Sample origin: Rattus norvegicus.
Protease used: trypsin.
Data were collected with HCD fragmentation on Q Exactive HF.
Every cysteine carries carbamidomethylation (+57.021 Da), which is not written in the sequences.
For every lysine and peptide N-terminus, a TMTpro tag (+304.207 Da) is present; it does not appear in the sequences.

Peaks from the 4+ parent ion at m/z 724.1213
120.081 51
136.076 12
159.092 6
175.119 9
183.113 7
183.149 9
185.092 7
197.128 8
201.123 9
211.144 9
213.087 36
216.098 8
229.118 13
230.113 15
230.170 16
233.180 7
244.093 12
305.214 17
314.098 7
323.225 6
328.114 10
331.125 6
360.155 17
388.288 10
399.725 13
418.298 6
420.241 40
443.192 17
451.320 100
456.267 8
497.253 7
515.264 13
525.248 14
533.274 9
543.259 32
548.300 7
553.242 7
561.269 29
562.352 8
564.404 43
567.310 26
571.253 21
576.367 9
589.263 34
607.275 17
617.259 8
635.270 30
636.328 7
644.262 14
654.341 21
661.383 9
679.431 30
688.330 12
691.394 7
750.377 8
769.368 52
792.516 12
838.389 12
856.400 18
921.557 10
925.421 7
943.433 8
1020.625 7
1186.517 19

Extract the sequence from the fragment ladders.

With a charge of 4+, the precursor at m/z 724.1213 amounts to 2892.456 Da as a neutral molecule.

y ladder, read from the C-terminal end, beginning with water plus a proton (19.018):
y1 451.320: +432.302 = K(+304.21)
y2 564.404: +113.084 = L/I
y3 679.431: +115.027 = D
y4 792.516: +113.085 = L/I
y5 921.557: +129.041 = E
y6 1020.625: +99.068 = V
MH+ exceeds the last y ion by 1872.84, corresponding to an open gap

Stepping through the b ions from the N-terminus, beginning from a proton (1.007):
b1 420.241: +419.234 = D with the terminal +304.21
b2 567.310: +147.069 = F
b3 654.341: +87.031 = S
b4 769.368: +115.027 = D
b5 856.400: +87.032 = S
b6 943.433: +87.033 = S
b8 1186.517: +243.084 = a gap that could be D + Q, or E + N, or G + W

The complement of y 1020.625 lies 687.33 from b 1186.517: an open gap

Result: DFSDSS<243.084><687.33>VELDLK, incomplete where a mass is shown. Any L could be I.

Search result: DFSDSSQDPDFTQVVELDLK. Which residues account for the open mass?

243.084: QD, 243.086 by calculation
687.33: PDFTQV, 687.323 by calculation
Calculated mass 2892.453 Da; observed 2892.456 Da.

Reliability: firm
Annotated peaks: y1 451.320 | b4 769.368 | immonium F 120.081 | y2 564.404 | b1 420.241 | internal-DP 213.087 | internal-PDFTQ 589.263 | y3 679.431 | b2 567.310 | b3 654.341 | b8 1186.517 | b5 856.400 | whole tag 305.214 | internal-PDF 360.155 | internal-TQ 230.113 | internal-VE 229.118 | y4 792.516 | b5-H2O 838.389 | internal-PDFTQV 688.330 | internal-QD 244.093 | y5 921.557 | internal-DPD 328.114 | internal-VE-CO 201.123 | internal-SQ 216.098 | b6 943.433 | y6 1020.625 | b3-H2O 636.328 | b6-H2O 925.421 | internal-DP-CO 185.092 | internal-SQD 331.125